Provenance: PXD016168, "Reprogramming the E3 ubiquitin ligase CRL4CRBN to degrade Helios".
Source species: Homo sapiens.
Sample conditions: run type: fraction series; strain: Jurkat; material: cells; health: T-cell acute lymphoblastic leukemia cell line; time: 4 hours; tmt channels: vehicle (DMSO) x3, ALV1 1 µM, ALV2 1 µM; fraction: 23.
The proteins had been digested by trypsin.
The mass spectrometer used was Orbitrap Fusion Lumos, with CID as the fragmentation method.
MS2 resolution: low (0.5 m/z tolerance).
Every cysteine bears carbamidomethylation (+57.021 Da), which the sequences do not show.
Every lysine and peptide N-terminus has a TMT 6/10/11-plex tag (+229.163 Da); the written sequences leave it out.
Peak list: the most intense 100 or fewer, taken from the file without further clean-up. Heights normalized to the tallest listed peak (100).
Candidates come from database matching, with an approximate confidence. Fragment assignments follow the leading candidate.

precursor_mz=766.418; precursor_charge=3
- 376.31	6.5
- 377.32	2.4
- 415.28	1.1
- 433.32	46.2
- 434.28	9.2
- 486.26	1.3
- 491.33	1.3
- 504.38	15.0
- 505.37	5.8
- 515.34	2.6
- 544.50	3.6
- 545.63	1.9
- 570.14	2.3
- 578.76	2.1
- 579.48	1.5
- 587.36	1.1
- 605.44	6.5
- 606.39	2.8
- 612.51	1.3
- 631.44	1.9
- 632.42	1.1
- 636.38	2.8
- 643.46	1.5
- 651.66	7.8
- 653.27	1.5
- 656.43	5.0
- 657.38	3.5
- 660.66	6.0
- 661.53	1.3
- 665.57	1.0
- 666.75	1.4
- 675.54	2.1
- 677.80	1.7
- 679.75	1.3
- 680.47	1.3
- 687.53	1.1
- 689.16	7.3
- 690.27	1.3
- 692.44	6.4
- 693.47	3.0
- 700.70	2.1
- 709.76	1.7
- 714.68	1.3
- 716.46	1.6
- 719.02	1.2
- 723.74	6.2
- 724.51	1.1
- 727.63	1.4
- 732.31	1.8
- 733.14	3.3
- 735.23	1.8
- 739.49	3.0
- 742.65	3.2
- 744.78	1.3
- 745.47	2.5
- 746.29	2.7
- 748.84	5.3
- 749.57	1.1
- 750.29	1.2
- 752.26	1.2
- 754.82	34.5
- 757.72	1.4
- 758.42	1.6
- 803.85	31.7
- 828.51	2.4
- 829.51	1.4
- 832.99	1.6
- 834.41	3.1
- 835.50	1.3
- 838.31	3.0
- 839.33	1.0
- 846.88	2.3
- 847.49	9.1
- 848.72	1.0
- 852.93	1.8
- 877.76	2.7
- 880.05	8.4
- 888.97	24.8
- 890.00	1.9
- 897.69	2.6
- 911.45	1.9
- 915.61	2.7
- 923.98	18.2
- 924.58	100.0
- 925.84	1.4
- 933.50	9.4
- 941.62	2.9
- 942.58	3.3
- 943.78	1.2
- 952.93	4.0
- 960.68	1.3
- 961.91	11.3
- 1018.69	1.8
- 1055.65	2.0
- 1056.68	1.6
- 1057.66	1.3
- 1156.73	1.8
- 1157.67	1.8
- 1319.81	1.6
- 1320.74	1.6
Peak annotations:
  376.31 y1+
  433.32 y2+
  504.38 y3+
  605.44 y4+
  692.44 y5+
  834.41 y7+
  828.51 b5+
  941.62 b6+
  1055.65 b7+
  803.85 b13++
  897.69 b15++
  745.47 y6-H2O+
  923.98 b16-H2O++
  434.28 y2+ M+1
  505.37 y3+ M+1
  606.39 y4+ M+1
  693.47 y5+ M+1
  829.51 b5+ M+1
  835.50 y7+ M+1
  1056.68 b7+ M+1
Peptide: QLEDIINTYGSAASTAGK
Posterior probability: 99%
Alternatives: none in contention
Elemental formula: C94[13C]8H167N23[15N]2O34; Calculated mass: 2296.2316 Da; Intensity explained: 32%; Bonds covered: 9 of 17; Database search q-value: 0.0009; From protein: Beta-taxilin (TXLNB, Q8N3L3); Taxon: Homo sapiens; Neutral mass: 2296.232 Da; Stretches of unproven order: Q1-I5, T8-S11